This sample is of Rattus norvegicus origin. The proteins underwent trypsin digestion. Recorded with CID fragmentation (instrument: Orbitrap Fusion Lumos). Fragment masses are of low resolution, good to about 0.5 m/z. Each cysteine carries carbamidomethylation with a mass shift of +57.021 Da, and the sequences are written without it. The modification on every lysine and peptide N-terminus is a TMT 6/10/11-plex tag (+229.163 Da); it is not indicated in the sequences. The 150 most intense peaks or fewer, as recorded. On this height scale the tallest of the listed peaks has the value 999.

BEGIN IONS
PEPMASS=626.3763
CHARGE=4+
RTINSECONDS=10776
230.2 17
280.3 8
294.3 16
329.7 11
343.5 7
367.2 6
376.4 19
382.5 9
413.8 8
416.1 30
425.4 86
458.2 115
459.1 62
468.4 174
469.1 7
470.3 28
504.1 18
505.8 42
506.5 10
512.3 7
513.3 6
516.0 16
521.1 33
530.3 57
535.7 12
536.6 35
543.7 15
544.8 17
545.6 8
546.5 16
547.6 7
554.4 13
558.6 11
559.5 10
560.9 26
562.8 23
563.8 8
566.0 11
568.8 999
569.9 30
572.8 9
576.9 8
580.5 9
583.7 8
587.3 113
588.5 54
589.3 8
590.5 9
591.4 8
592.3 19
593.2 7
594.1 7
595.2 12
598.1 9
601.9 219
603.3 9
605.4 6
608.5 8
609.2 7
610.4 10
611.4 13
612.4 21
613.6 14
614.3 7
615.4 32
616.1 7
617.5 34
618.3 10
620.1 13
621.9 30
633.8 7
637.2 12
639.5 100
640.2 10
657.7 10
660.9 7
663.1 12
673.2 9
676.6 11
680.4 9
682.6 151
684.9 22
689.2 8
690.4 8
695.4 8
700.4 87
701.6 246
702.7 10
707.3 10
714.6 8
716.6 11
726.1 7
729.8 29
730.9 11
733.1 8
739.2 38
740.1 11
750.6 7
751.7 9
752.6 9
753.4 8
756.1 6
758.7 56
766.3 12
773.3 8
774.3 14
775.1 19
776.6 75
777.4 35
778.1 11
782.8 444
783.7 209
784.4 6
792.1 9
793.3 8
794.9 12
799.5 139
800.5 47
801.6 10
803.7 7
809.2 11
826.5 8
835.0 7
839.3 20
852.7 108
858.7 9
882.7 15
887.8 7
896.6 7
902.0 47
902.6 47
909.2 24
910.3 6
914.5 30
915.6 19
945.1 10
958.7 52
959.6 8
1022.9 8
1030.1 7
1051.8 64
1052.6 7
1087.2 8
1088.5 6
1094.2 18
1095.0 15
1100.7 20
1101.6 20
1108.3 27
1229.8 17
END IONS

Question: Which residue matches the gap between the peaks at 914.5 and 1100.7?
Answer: The residue matching the gap of 186.2 is tryptophan (W), residue mass 186.1.

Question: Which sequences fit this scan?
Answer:
* KVTKEEWDVIEGLIR (almost certain, 99%)

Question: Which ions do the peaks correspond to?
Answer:
587.3: y5
700.4: y6
799.5: y7
914.5: y8
1100.7: y9
615.4: y10^2
909.2: y13^2
852.7: b8^2
568.8: b8^3
902.0: b9^2
601.9: b9^3
682.6: b11^3
1051.8: b12^2
1108.3: b13^2
458.2: y4 or y8^2
639.5: y14^3 or b10^3
701.6: b12^3 or b6^2
588.5: y5 13C
800.5: y7 13C
915.6: y8 13C

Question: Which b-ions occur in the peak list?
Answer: b8, b9, b11, b12 and b13.

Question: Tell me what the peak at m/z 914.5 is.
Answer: Ion y8 is the peak at m/z 914.5: the last 8 residues (DVIEGLIR), charge 1+.

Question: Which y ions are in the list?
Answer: y5, y6, y7, y8, y9, y10 and y13.